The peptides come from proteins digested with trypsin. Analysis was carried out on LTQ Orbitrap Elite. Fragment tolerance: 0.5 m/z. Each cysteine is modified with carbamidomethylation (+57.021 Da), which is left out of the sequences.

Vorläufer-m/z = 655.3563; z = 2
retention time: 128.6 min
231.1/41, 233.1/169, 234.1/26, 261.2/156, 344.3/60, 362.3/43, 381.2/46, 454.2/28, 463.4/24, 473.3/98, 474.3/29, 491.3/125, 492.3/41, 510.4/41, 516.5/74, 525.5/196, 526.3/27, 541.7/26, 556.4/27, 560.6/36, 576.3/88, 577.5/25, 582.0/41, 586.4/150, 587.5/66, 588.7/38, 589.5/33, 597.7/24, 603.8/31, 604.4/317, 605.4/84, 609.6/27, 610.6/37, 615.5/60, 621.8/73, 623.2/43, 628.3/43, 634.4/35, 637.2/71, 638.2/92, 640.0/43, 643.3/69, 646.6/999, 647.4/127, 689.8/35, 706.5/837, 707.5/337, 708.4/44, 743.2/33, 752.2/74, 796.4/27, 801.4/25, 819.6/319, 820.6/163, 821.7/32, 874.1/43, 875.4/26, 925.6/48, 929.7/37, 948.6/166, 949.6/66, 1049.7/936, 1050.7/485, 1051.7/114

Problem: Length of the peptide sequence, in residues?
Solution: Number of residues: 11.

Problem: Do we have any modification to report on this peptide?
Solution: Negative.

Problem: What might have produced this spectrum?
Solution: FITELPVESFK
P(correct): 99%

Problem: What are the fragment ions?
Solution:
a2 233.1
b2 261.2
b3-H2O 344.3
b3 362.3
y3 381.2
b4-H2O 473.3
b4 491.3
y4 510.4
y9++ 525.5
b5-H2O 586.4
b5-H2O isotope 587.5
b5 604.4
b5 isotope 605.4
precursor-H2O++ 646.6
y6 706.5
y6 isotope 707.5
y7-H2O 801.4
y7 819.6
y7 isotope 820.6
b8 929.7
y8 948.6
y8 isotope 949.6
y9 1049.7
y9 isotope 1050.7

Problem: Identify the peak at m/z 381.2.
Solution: The peak at m/z 381.2 is y3: the last 3 residues (SFK), charge 1+.

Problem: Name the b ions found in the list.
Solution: b2, b3, b4, b5 and b8.

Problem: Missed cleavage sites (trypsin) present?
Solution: Zero missed sites.

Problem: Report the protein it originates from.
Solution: Proline and arginine rich end leucine rich repeat protein (PRELP, A0A8D0N186), residues 155 to 165.